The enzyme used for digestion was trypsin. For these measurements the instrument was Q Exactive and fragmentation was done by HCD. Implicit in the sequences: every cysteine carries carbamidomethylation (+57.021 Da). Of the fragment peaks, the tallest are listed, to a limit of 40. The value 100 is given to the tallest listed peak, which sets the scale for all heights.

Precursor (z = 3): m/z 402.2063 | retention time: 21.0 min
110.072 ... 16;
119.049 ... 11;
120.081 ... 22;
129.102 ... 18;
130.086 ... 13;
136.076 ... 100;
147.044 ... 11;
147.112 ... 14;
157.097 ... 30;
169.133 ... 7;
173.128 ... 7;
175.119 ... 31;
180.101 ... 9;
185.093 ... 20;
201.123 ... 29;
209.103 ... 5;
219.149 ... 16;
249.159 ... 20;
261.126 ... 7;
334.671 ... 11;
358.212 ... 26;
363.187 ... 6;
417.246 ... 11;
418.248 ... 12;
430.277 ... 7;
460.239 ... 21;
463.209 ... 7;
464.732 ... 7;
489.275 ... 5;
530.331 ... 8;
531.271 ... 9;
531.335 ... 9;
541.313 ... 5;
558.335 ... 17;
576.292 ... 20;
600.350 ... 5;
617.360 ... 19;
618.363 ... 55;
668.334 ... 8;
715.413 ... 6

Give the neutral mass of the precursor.
1203.597 Da, i.e. (m/z − 1.00728) × 3.

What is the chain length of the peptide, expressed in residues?
It contains 10 residues.

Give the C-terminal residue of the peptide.
Lysine, K.

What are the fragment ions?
[(110.07, "imm(H)"), (129.10, "y1-H2O"), (130.09, "y1-NH3"), (136.08, "imm(Y)"), (147.11, "y1"), (249.16, "a2"), (334.67, "y6^2"), (363.19, "y3"), (460.24, "y4"), (464.73, "y8^2"), (531.27, "y5"), (668.33, "y6")]

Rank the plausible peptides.
YIM(+15.99)LHAPSEK (confident)

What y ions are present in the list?
y1, y3, y4, y5, y6 and y8.